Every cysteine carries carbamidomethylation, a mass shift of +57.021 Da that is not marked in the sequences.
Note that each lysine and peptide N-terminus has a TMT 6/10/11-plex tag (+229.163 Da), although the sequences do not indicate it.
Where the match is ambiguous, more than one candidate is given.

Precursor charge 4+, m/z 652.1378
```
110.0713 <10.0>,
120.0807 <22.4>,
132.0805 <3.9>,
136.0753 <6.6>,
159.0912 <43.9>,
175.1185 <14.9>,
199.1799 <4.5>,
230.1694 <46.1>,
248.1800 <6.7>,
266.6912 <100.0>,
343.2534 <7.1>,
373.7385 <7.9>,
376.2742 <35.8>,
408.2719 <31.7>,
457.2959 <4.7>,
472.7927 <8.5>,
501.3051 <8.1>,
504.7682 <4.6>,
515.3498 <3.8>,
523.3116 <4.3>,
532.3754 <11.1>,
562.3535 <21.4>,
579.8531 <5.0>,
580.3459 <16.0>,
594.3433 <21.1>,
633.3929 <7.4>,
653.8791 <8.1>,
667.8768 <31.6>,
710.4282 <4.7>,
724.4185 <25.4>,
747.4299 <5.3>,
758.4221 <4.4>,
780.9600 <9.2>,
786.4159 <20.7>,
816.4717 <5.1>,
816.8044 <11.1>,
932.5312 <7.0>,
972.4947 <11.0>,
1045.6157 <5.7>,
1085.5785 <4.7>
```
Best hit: LKDEGWFLILGEVDKR, high, 99%
Chemical formula: C113[13C]12H200N25[15N]3O31; Theoretical neutral mass: 2604.5248 Da; Precursor mass error: -1.0 ppm; Matched intensity: 68%; Backbone bonds with an ion: 12 of 15; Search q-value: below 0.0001
Peaks accounted for:
immonium F: 120.0807
immonium W: 159.0912
y1: 175.1185
intact tag: 230.1694
y2^2: 266.6912
b1: 343.2534
y4^2: 373.7385
b3^2: 408.2719
b4^2: 472.7927
b5^2: 501.3051
y2-NH3: 515.3498
y7^2: 523.3116
y2: 532.3754
y8^2: 579.8531
b6^2: 594.3433
b7^2: 667.8768
b8^2: 724.4185
b9^2: 780.9600
y6: 932.5312
y7: 1045.6157

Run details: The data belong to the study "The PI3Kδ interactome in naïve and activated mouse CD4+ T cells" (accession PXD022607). The sample comes from Mus musculus. The digest was prepared with trypsin. Instrument: Q Exactive Plus (fragmentation by HCD).